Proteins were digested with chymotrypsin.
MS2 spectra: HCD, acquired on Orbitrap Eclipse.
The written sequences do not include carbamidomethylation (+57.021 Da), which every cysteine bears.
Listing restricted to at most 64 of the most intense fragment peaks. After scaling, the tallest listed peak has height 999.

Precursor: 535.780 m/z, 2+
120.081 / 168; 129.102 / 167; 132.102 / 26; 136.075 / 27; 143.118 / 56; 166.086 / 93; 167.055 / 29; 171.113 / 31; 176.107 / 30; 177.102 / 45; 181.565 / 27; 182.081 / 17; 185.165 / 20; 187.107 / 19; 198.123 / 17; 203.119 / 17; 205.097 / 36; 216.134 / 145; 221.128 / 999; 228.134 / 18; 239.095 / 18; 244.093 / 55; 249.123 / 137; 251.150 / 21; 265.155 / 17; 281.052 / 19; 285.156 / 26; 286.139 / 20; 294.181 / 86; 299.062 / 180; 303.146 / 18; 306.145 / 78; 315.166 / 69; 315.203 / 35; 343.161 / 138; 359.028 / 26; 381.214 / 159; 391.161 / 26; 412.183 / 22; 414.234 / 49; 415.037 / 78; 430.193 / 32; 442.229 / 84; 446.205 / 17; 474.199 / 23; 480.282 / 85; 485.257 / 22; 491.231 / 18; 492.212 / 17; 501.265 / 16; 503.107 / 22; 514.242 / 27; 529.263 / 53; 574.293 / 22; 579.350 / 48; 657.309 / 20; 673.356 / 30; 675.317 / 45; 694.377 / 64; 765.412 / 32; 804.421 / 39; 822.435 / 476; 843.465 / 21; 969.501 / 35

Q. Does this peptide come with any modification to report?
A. None.

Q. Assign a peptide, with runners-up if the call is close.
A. TFGADVVSKF
How sure: 99%

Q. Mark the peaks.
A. [(221.128, "a2"), (822.435, "y8"), (120.081, "immonium F"), (381.214, "y3"), (216.134, "int. SK"), (343.161, "int. GADV"), (249.123, "b2"), (166.086, "y1"), (294.181, "y2"), (480.282, "y4"), (306.145, "b3"), (694.377, "y6"), (244.093, "int. GAD"), (579.350, "y5"), (177.102, "int. FG-CO"), (804.421, "y8-H2O"), (205.097, "int. FG"), (969.501, "y9"), (315.203, "int. VSK"), (765.412, "y7"), (391.161, "int. FGAD"), (474.199, "b5-H2O"), (485.257, "y9++"), (286.139, "int. ADV"), (187.107, "int. VS"), (198.123, "int. SK-H2O"), (492.212, "b5")]

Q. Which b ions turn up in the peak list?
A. b2, b3 and b5.